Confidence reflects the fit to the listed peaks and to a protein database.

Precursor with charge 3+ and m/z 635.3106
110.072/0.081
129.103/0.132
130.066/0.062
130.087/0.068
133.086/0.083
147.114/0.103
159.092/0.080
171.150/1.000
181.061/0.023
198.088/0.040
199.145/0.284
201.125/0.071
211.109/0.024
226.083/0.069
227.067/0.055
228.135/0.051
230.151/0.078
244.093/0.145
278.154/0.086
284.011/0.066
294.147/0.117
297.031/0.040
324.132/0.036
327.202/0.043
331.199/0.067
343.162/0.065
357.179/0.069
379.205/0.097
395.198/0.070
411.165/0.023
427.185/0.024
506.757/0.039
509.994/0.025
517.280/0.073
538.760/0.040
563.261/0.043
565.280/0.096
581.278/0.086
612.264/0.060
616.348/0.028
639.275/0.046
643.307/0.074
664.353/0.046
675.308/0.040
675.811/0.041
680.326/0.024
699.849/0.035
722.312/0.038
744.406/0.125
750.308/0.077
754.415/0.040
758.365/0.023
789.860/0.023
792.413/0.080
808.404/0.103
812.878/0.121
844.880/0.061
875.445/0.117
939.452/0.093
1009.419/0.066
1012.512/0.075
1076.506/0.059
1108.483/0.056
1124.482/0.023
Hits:
1. VVQDLSGEHM(ox)GAVWTMK (confidence 95%)
2. VVQDLSGEHMGAVWTM(ox)K (confidence 5%)
The doubt is over which residue is modified.
Formula: C82H130N22O26S2 | Theoretical neutral mass: 1902.8968 Da | Explained intensity: 63% | Backbone bonds with an ion: 11 of 16 | Stretches of unproven order: D4-L5, S6-E8, G11-A12
Peak annotations for the leading candidate: a2 at 171.15 | b2 at 199.15 | internal-QD at 244.09 | y1-18 at 129.10 | y8-64 at 875.45 | y1 at 147.11 | y3 at 379.21 | y4 at 565.28 | y8 at 939.45 | y2 at 278.15 | Imm-H at 110.07 | Imm-W at 159.09 | y7 at 792.41 | y9-64 at 1012.51 | y12-64(2+) at 643.31 | internal-LS at 201.13 | internal-QDL at 357.18 | y1-17 at 130.09 | internal-VQD at 343.16 | y15-17(2+) at 844.88 | y9 at 1076.51 | internal-VQ at 228.14 | y5 at 664.35 | b3 at 327.20 | y12(2+) 13C at 675.81 | y9(2+) at 538.76 | y12(2+) at 675.31 | y9-64(2+) at 506.76 | internal-GEH at 324.13 | internal-SGEH at 411.17

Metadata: The biological source of the sample is Homo sapiens. Enzyme used for proteolysis: trypsin. Fragmentation = HCD.